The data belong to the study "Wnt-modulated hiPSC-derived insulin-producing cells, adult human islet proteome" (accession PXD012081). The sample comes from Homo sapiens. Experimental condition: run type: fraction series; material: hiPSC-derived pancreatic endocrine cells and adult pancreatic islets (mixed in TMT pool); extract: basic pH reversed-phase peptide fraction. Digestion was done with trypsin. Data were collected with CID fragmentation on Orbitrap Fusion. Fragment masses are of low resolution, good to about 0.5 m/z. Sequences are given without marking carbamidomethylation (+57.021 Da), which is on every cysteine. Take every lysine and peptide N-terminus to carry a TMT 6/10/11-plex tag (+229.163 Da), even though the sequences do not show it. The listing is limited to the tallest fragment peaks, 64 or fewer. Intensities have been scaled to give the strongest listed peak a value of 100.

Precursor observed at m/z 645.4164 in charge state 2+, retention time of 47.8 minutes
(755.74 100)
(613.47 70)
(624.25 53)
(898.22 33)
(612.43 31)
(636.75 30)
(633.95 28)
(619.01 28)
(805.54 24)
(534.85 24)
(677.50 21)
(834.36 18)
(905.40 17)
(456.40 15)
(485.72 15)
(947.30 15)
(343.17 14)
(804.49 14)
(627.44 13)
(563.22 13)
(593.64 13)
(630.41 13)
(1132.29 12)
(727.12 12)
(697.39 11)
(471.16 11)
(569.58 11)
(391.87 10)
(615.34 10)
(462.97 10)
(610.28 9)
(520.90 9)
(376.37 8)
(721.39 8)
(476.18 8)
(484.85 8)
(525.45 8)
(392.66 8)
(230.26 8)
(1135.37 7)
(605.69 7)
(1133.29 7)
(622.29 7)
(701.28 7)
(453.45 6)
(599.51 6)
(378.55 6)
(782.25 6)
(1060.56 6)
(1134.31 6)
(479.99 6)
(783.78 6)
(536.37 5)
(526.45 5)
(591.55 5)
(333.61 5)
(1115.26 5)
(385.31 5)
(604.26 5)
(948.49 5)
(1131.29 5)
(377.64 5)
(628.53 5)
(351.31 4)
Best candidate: LLLQHAPLR
Chance of being right: 90%
Lower-ranked matches: -
Molecular formula: C57[13C]4H105N16[15N]O13; Error: +0.0 ppm; Share of listed intensity explained: 16%; Bond coverage: 4 of 8; Organism: Homo sapiens
Matched peaks: b1 at 343.17; y3 at 385.31; b2 or y4 at 456.40; b3 at 569.58; precursor-18^2 at 636.75; b4 at 697.39; y6 at 721.39; y7 or b5 at 834.36; b6 at 905.40; y8 at 947.30; y8+i at 948.49